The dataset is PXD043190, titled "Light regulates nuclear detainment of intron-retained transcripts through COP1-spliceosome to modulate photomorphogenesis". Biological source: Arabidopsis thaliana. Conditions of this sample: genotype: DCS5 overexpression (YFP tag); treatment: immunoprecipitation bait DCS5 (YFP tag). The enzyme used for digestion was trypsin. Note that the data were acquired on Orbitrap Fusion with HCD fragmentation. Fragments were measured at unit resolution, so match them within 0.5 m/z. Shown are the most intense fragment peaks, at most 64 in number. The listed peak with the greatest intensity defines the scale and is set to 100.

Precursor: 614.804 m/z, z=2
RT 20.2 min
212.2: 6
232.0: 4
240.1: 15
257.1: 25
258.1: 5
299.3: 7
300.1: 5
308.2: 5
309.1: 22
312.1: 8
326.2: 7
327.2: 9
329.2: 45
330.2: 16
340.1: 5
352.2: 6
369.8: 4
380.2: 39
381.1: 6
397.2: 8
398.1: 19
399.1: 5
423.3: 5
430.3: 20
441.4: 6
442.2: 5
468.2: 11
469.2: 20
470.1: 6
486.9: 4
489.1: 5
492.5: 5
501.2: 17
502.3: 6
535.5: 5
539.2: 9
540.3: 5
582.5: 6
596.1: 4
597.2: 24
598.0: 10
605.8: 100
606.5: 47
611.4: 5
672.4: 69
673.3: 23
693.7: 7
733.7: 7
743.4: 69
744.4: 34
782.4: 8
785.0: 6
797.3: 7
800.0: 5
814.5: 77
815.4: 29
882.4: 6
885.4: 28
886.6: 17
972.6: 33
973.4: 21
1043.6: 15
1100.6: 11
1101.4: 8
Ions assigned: 232.0 y(2), 329.2 y(3), 430.3 y(4), 501.2 y(5), 672.4 y(7), 743.4 y(8), 814.5 y(9), 885.4 y(10), 972.6 y(11), 486.9 y(11)^2+, 1043.6 y(12), 1100.6 y(13), 257.1 b(3), 312.1 y(3)-NH3, 240.1 b(3)-NH3, 326.2 b(4)-H2O, 327.2 b(4)-NH3, 397.2 b(5)-H2O, 398.1 b(5)-NH3, 468.2 b(6)-H2O, 469.2 b(6)-NH3, 782.4 b(10)-NH3, 882.4 b(11)-H2O, 605.8 precursor-H2O^2+, 399.1 b(5)-NH3 isotope, 470.1 b(6)-NH3 isotope, 502.3 y(5) isotope, 673.3 y(7) isotope, 744.4 y(8) isotope, 815.4 y(9) isotope, 973.4 y(11) isotope
Peptide: QGASAAAGNATPGR
Posterior probability: 0.99
Molecular formula: C48H81N19O19 | Explained intensity: 70% | Bond coverage: 11 of 13 | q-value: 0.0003 | Precursor neutral mass: 1227.593 Da | Order not fixed by the main ion series: G8-N9, G13-R14